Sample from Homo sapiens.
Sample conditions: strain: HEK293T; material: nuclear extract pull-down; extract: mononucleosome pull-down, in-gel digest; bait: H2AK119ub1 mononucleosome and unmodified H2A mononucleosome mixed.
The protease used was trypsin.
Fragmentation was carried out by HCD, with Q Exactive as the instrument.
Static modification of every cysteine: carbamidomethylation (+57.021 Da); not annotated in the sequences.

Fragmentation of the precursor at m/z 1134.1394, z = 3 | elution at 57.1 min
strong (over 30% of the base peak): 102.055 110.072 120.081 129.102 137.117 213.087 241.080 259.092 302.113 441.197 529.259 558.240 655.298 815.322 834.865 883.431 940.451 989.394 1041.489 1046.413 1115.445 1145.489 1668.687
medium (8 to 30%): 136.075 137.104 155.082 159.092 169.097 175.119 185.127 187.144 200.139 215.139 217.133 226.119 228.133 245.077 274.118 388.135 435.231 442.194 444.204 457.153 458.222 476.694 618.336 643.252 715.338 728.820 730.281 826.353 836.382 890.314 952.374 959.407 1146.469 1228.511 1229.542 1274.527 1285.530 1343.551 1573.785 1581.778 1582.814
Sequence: DWFHGSCVGVEEEEAPDIDIYHCPNCEK[+8.0142]
Probability: 0.99
Not ruled out: none
Calculated mass: 3399.3998 Da | Precursor error: -1.0 ppm | Explained intensity: 65% | Observed mass: 3399.396 Da | Residues whose order the peaks leave open: D1-W2, F3-G5, E12-A15, P16-D17, C26-K28
What each peak is: immonium H at 110.072; immonium F at 120.081; y5+ at 655.298; int(PD) at 213.087; int(PDID) at 441.197; int(EE) at 259.092; immonium E at 102.055; int(EE-H2O) at 241.080; y6+ at 815.322; b10+ at 1145.489; y13++ at 834.865; b8+ at 989.394; y8+ at 1115.445; b9+ at 1046.413; b2+ at 302.113; y4+ at 558.240; y1-H2O+ at 137.117; int(EEE) at 388.135; y7+ at 952.374; immonium Y at 136.075; b11+ at 1274.527; y11++ at 728.820; y3+ at 444.204; a2+ at 274.118; b6+ at 730.281; y7++ at 476.694; y9+ at 1228.511; int(AP) at 169.097; b7+ at 890.314; b5+ at 643.252; y13-NH3++ at 826.353; immonium W at 159.092; y10+ at 1343.551